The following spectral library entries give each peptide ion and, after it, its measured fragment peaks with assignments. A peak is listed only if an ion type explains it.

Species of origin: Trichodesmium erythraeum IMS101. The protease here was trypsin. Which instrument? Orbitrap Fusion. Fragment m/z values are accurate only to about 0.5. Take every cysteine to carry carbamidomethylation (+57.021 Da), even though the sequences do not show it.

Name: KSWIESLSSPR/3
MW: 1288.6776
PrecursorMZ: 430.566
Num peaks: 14
159.04 11 imm(W)
175.05 26 y(1)+
255.05 31 y(2)-NH3+
272.04 23 y(2)+
359.05 21 y(3)+
428.18 14 y(4)-H2O+
446.15 100 y(4)+
447.15 27 y(4)+ isotope
487.22 7 a(4)+
515.24 13 b(4)+
559.22 17 y(5)+
644.34 7 b(5)+
646.23 23 y(6)+
731.27 11 b(6)+
Probability: 99%

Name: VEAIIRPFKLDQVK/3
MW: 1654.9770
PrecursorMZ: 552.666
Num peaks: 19
129.00 12 y(1)-H2O+
147.05 19 y(1)+
201.13 73 a(2)+
229.05 51 b(2)+
246.11 15 y(2)+
300.17 16 b(3)+
357.13 21 y(3)-NH3+
374.15 15 y(3)+
453.15 15 y(11)+++
489.18 14 y(4)+
528.26 14 b(9)++
584.26 16 b(10)++ or y(5)-H2O+
602.27 18 y(5)+
622.29 24 y(10)++
678.83 17 y(11)++
714.30 100 y(12)++
778.83 61 y(13)++
974.49 11 y(8)+
1054.62 17 b(9)+
Probability: 99%

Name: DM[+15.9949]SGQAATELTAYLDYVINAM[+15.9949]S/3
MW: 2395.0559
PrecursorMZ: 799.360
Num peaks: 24
136.03 100 imm(Y)
235.02 37 a(2)+
253.00 40 y(2)+
263.04 55 b(2)+
324.06 23 y(3)+
350.06 18 b(3)+
420.08 14 y(4)-H2O+
438.13 20 y(4)+
517.12 17 b(5)-H2O+
535.04 28 b(5)+
551.18 14 y(5)+
552.15 43 b(11)-H2O++
561.17 23 b(11)++
588.14 28 b(6)-H2O+
606.17 40 b(6)+
659.14 24 b(7)-H2O+
677.19 42 b(7)+
760.21 32 b(8)-H2O+
778.22 22 b(8)+
889.23 33 b(9)-H2O+
890.19 21 b(9)-H2O+ isotope
907.25 41 b(9)+
908.18 18 b(9)+ isotope
1174.41 18 b(12)-H2O+
Probability: 99%

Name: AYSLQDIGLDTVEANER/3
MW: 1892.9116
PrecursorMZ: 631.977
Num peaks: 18
136.13 29 imm(Y)
175.08 28 y(1)+
286.03 18 y(2)-H2O+
304.07 28 y(2)+
400.11 30 y(3)-H2O+
418.09 29 y(3)+
489.15 36 y(4)+
539.16 23 b(10)++
601.21 19 y(5)-NH3+
618.16 100 y(5)+
619.15 25 y(5)+ isotope
626.24 21 parent-H2O+++
678.31 21 b(6)+
717.27 27 y(6)+
763.33 17 a(7)+
818.31 25 y(7)+
933.33 23 y(8)+
934.36 16 y(8)+ isotope
Probability: 99%